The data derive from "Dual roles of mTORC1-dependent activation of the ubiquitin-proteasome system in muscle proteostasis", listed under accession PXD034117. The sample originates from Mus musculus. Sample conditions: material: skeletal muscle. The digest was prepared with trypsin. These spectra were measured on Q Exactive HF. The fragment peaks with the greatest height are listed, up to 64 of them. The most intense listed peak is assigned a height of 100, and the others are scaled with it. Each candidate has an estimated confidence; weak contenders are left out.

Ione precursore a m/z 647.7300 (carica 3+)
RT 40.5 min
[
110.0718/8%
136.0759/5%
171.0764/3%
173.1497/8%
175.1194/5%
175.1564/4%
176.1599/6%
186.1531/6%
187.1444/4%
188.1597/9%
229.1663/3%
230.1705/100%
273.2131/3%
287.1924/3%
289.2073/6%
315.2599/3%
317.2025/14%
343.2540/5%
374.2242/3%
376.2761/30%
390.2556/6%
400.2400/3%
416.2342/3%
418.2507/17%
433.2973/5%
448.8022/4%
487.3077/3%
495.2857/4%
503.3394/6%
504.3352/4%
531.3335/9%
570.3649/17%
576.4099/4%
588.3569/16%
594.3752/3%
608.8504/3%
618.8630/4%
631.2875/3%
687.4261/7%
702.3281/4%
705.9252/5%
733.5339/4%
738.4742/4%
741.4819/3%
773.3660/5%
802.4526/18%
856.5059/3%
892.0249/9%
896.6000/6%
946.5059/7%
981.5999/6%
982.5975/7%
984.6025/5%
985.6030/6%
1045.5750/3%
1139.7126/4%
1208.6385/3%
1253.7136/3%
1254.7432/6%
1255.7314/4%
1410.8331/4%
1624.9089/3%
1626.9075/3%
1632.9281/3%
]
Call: [+229.1629]-STIGVDGSVYK[+229.1629]K[+229.1629], 99%
Mods: a TMT 6/10/11-plex tag on the N-terminus, a TMT 6/10/11-plex tag on K11 and a TMT 6/10/11-plex tag on K12
Formula: C79[13C]12H152N17[15N]3O25
Precursor mass error: +6.7 ppm
Intensity explained: 63%
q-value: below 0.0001
Taxon: Mus musculus
Marked peaks: {"136.0759": "imm(Y)", "230.1705": "cleaved tag", "289.2073": "a1", "317.2025": "b1", "376.2761": "y1", "390.2556": "a2", "400.2400": "b2-H2O", "418.2507": "b2", "448.8022": "y3++", "503.3394": "a3", "531.3335": "b3", "570.3649": "y6++", "588.3569": "b4", "687.4261": "b5", "705.9252": "y9++", "733.5339": "y2", "802.4526": "b6", "896.6000": "y3", "946.5059": "b8", "1045.5750": "b9", "1139.7126": "y6", "1208.6385": "b10", "1254.7432": "y7", "1410.8331": "y9"}